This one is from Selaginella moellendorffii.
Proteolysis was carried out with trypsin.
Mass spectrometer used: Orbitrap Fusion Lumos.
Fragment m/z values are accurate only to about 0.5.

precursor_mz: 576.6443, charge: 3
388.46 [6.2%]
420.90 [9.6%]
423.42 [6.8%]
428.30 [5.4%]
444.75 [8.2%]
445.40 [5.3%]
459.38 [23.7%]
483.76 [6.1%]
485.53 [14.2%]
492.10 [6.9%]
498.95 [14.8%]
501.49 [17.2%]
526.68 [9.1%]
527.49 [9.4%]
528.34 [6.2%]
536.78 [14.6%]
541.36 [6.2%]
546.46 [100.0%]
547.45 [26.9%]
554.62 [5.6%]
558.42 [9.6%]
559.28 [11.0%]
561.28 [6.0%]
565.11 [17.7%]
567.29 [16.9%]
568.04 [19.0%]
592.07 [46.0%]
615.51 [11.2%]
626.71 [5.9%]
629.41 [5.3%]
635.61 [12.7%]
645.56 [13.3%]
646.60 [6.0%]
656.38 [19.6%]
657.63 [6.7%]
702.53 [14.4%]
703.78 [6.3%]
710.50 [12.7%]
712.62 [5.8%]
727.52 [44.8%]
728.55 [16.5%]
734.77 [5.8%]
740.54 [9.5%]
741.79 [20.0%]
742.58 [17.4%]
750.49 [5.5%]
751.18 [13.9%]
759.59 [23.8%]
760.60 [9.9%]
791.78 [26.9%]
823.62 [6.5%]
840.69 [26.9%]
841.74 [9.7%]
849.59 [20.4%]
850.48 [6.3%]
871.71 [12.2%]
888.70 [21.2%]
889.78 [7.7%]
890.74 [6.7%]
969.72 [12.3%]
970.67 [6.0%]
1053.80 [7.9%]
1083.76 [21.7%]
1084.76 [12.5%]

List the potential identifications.
* IDELNAAIENVSAQLK - confident

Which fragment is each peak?
y3 388.46
y4 459.38
y5 546.46
y6 645.56
y7 759.59
y8 888.70
y8++ 444.75
y9++ 501.49
y12++ 629.41
y14++ 750.49
b6 656.38
b7 727.52
b8 840.69
b8++ 420.90
b9 969.72
b9++ 485.53
b10 1083.76
b11++ 592.07
b12++ 635.61
b15++ 791.78
b7-NH3 710.50
y5 13C 547.45
y6 13C 646.60
b7 13C 728.55
y7 13C 760.60
b8 13C 841.74
y8 13C 889.78
b9 13C 970.67
b10 13C 1084.76

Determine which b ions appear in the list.
b6, b7, b8, b9, b10, b11, b12 and b15.

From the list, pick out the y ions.
y3, y4, y5, y6, y7, y8, y9, y12 and y14.

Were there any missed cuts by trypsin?
None present.

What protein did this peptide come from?
Uncharacterized protein (SELMODRAFT_438138, D8QUC8), residues 141 to 156 (other genes whose proteins hold it: 1).